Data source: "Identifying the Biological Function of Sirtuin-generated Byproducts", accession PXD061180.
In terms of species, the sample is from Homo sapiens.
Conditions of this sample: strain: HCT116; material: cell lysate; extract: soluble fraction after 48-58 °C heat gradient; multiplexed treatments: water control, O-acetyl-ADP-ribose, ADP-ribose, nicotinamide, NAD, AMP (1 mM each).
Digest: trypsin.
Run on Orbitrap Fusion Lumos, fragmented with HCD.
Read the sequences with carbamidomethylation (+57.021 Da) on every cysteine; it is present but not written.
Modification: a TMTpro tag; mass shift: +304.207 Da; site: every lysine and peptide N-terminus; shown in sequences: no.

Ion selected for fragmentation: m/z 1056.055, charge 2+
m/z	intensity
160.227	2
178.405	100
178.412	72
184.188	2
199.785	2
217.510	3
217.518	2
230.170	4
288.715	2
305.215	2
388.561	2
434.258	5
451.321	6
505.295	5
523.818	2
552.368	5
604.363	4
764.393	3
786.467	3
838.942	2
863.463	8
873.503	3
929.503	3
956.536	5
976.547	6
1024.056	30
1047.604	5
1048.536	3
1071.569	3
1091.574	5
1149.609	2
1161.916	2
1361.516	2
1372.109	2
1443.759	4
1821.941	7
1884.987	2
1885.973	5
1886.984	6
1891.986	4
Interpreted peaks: y1 (451.32), y2 (552.37), y4 (786.47), y5 (873.50), b1 (434.26), b2 (505.30), b3 (604.36), b4 (764.39), b5 (863.46), b6 (976.55), b7 (1091.57), y6-64 (956.54), y7-64 (1071.57), y10-64 (1443.76), parent-64(2+) (1024.06), intact tag (305.22)
Candidates:
#1 EAVCVIDM[+15.9949]SSFTK | 99%
Modifications: oxidation on M8 | Elemental formula: C79[13C]14H153N17[15N]4O29S2 | Calculated monoisotopic mass: 2110.0936 Da | Matched intensity: 29% | Cleavages seen: 11 of 12 | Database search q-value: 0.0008 | Protein: Pyruvate dehydrogenase phosphatase regulatory subunit, mitochondrial (PDPR, Q8NCN5) | Residues: 519-531 | Protein's organism: Homo sapiens | Measured neutral mass: 2110.095 Da | Residues whose order the peaks leave open: S10-F11